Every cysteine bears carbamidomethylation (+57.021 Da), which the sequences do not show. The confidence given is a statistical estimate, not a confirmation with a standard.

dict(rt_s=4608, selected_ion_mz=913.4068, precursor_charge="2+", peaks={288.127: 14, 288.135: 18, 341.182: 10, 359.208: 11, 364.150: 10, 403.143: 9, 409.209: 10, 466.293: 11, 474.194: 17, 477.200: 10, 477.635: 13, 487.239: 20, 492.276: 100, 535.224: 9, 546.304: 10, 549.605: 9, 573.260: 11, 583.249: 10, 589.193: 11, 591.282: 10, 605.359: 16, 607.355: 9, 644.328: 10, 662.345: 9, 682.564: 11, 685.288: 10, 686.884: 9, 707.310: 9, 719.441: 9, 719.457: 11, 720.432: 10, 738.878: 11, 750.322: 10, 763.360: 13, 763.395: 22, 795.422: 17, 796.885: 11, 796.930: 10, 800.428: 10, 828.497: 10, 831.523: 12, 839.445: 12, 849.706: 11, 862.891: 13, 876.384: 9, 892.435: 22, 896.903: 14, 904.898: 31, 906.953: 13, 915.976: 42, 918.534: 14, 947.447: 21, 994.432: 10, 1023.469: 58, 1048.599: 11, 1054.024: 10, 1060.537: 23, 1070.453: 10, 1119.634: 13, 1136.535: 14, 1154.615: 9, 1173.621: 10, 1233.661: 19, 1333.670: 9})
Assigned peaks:
- 763.395: y6+
- 892.435: y7+
- 1023.469: y8+
- 862.891: y14++
- 288.135: b2+
- 474.194: b4+
- 341.182: y3-NH3+
- 904.898: parent-NH3++
Best match: TWGEDTLMEYLENPK [strong]
Modified residues: none | Molecular formula: C81H120N18O28S | Monoisotopic mass: 1824.8240 Da | Share of listed intensity explained: 20% | Backbone bonds with an ion: 6 of 14 | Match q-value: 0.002 | Measured neutral mass: 1824.799 Da

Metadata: The sample: organism: Macaca fascicularis; material: sperm. Protein cleavage by trypsin. Which instrument? timsTOF Pro.